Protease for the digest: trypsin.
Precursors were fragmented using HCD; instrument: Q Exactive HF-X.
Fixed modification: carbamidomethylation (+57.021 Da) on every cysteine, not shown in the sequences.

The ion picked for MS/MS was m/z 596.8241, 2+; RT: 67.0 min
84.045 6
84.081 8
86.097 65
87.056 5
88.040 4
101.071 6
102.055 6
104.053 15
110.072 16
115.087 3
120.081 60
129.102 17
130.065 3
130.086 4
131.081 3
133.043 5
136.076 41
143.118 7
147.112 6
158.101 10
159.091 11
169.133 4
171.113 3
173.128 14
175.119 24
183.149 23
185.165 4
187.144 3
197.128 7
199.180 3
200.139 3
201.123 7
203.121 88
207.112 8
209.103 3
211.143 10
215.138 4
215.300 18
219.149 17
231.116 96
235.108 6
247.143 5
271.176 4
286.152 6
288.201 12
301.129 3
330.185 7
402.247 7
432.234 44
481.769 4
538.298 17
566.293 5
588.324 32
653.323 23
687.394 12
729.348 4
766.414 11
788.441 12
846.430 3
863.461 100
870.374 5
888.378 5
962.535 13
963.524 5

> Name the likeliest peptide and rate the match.
MVVPIDTYVR (confident, 99%)

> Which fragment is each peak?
[(86.097, "imm L/I"), (88.040, "imm D"), (104.053, "imm M"), (136.076, "imm Y"), (169.133, "VP-CO internal"), (175.119, "y1"), (183.149, "PI-CO internal"), (197.128, "VP internal"), (203.121, "a2"), (211.143, "PI internal"), (231.116, "b2"), (330.185, "b3"), (432.234, "y7²⁺"), (481.769, "y8²⁺"), (538.298, "y4"), (653.323, "y5"), (766.414, "y6"), (846.430, "y7-NH3"), (863.461, "y7"), (962.535, "y8")]

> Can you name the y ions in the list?
y1, y4, y5, y6, y7 and y8.